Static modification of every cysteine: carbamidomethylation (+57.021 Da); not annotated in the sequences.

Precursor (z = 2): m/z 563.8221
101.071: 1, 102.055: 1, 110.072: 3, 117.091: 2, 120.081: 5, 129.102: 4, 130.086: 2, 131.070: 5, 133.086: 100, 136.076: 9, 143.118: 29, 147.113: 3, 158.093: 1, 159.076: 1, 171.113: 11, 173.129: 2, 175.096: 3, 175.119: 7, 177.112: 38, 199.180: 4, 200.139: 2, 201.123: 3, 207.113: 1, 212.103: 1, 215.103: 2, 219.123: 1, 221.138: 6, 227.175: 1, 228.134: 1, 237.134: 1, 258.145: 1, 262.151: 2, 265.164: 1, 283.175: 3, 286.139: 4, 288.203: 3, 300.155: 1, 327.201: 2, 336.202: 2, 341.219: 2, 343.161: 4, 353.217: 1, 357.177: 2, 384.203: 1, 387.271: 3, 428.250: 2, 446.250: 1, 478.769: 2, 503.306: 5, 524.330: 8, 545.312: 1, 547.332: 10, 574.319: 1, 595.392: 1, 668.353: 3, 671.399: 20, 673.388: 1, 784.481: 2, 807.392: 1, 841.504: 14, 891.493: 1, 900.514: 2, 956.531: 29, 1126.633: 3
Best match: AVDGIFHVLR (confidence 99%)
PTMs: none
Chemical formula: C52H83N15O13
Order not fixed by the main ion series: A1-V2
Peak annotations:
110.072  immonium H
120.081  immonium F
143.118  a2
158.093  y1-NH3
171.113  b2
175.119  y1
258.145  a3
286.139  b3
288.203  y2
336.202  y5²⁺
343.161  b4
384.203  FHV internal
387.271  y3
478.769  y8²⁺
524.330  y4
671.399  y5
784.481  y6
841.504  y7
956.531  y8
1126.633  precursor

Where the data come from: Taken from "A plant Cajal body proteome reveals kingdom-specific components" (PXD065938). organism=Nicotiana benthamiana. The sample: material: leaf; extract: streptavidin-enriched biotinylated proteins; treatment: biotin labelling; method: Q Exactive HF, top7; pooled peak list. Protease used: trypsin. Peaks come from MaxQuant's processed lists, in which most multiply charged fragments are given as 1+.